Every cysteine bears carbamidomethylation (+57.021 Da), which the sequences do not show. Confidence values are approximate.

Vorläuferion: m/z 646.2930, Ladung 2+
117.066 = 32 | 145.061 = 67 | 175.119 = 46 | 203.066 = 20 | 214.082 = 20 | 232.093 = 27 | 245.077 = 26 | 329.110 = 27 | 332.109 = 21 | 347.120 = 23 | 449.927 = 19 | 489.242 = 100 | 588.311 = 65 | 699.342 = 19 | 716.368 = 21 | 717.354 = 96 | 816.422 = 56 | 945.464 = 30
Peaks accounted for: 175.119 y1, 489.242 y4, 588.311 y5, 717.354 y6, 816.422 y7, 945.464 y8, 145.061 b2, 232.093 b3, 347.120 b4, 699.342 y6-18, 214.082 b3-18, 329.110 b4-18, 117.066 a2, 203.066 SD internal, 245.077 DE internal, 332.109 SDE internal
First choice: SGSDEVQ(+0.98)VGQER - high
Elemental formula: C50H82N16O24
Calculated monoisotopic mass: 1290.5688 Da
Share of listed intensity explained: 94%
Bond coverage: 8 of 11
Source protein: Complement C3 (C3, A0A9L0RG95)
Protein positions: 1644-1655
Protein's organism: Equus caballus
Neutral mass: 1290.571 Da

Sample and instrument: The biological source of the sample is Equus caballus. Synovial fluid treated with hyaluronidase and filtered; native or ProteoMiner-depleted; trypsin (plus Lys-C for depleted) digestion; nanoLC Q Exactive, 60, 90 or 120 min gradients. Sample conditions: material: synovial fluid; extract: ProteoMiner depleted. The enzyme used for digestion was trypsin. Note that the instrument was Q Exactive.